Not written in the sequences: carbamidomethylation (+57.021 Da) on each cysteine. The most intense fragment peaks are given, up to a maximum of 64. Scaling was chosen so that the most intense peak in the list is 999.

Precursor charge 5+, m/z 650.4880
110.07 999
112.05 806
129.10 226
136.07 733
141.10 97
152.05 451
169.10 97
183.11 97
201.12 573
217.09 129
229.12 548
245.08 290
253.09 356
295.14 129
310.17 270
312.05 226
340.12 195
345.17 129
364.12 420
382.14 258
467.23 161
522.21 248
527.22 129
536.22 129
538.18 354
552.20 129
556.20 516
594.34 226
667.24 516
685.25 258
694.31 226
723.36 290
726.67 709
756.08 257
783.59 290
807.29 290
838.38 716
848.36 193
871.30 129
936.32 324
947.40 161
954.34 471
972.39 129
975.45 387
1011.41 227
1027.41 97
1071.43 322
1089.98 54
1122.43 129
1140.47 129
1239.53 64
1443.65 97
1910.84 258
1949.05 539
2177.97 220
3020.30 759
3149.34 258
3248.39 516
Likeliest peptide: VEESSHDEGTPAVSQHDETTHHDEIGNYK (prob. 90%)
Modifications: none; Calculated mass: 3247.3926 Da; Error: +3.4 ppm; Neutral mass: 3247.404 Da
Explained peaks:
imm(H): 110.07
y27: 3020.30
imm(Y): 136.07
y7: 838.38
y19³⁺: 726.67
a2: 201.12
b2: 229.12
precursor: 3248.39
internal HDE-H2O: 364.12
y8: 975.45
internal HD: 253.09
b10: 1071.43
y6: 723.36
y2: 310.17
internal HDE: 382.14
y16: 1910.84
y28: 3149.34
y1-H2O: 129.10
y5: 594.34
y18³⁺: 694.31
y19: 2177.97
y14²⁺: 848.36
y16-NH3²⁺: 947.40
b10-H2O²⁺: 527.22
b10²⁺: 536.22
internal PA: 169.10
y12: 1443.65
b12: 1239.53

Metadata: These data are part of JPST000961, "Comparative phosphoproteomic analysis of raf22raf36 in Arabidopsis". Biological source: Arabidopsis thaliana. Protease for the digest: trypsin. Instrument used: TripleTOF 5600.